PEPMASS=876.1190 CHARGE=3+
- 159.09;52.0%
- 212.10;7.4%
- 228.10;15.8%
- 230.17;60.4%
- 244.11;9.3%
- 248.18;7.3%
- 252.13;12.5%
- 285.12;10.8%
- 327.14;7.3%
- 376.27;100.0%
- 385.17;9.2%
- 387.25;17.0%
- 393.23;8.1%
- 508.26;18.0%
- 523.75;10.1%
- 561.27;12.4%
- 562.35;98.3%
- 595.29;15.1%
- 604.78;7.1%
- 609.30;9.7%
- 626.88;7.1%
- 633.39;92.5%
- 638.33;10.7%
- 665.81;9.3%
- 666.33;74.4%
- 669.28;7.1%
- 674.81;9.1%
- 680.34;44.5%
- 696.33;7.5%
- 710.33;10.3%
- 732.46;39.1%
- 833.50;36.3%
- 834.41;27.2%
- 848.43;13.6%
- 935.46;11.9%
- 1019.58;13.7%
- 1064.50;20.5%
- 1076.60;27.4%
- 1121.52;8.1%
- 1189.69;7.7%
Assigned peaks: nothing assigned
Top candidate: unknown
Precursor neutral mass: 2625.335 Da

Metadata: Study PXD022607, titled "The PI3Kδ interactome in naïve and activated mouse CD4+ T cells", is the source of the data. Organism of origin: Mus musculus. Sample conditions: material: CD4+ T cell blasts; extract: streptavidin affinity purification; mixed: p110δ-AviTag vs control pull-down, unstimulated vs TCR-stimulated. The protease here was trypsin. Which instrument and fragmentation? Q Exactive Plus and HCD.